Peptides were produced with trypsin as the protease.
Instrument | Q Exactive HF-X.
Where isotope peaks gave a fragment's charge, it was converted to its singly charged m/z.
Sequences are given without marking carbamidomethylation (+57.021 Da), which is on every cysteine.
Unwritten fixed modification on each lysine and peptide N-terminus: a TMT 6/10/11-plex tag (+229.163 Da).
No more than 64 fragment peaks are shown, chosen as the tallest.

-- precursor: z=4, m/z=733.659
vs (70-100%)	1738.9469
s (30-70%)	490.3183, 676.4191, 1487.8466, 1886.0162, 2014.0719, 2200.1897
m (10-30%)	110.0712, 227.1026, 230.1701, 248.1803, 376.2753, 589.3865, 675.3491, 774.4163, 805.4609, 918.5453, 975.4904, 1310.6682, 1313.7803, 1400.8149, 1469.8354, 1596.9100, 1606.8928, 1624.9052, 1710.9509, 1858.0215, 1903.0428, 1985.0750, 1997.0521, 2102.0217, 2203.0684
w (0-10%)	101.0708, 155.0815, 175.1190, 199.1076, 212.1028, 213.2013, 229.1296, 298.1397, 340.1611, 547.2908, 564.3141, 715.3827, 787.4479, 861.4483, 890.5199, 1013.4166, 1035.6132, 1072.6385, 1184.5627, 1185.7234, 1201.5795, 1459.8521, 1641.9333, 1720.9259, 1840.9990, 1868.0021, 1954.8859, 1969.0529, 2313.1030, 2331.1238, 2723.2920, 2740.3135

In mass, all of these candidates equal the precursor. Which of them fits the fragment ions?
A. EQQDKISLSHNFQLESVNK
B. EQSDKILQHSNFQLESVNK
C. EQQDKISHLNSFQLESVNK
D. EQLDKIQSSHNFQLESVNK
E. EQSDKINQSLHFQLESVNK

D; EQLDKIQSSHNFQLESVNK. How many b and y ions match? 12 for A, 11 for B, 9 for C, 16 for D and 9 for E.

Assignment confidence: confident
Annotation: 101.0708: imm(Q) | 110.0712: imm(H) | 230.1701: whole tag | 376.2753: y1 | 490.3183: y2 | 589.3865: y3 | 676.4191: y4 | 715.3827: b4 | 787.4479: y5-H2O | 805.4609: y5 | 918.5453: y6 | 1072.6385: b5 | 1185.7234: b6 | 1313.7803: b7 | 1400.8149: b8 | 1459.8521: a9 | 1469.8354: b9-H2O | 1487.8466: b9 | 1596.9100: a10 | 1606.8928: b10-H2O | 1624.9052: b10 | 1710.9509: a11 | 1720.9259: b11-H2O | 1738.9469: b11 | 1858.0215: a12 | 1868.0021: b12-H2O | 1886.0162: b12 | 1997.0521: b13-NH3 | 2014.0719: b13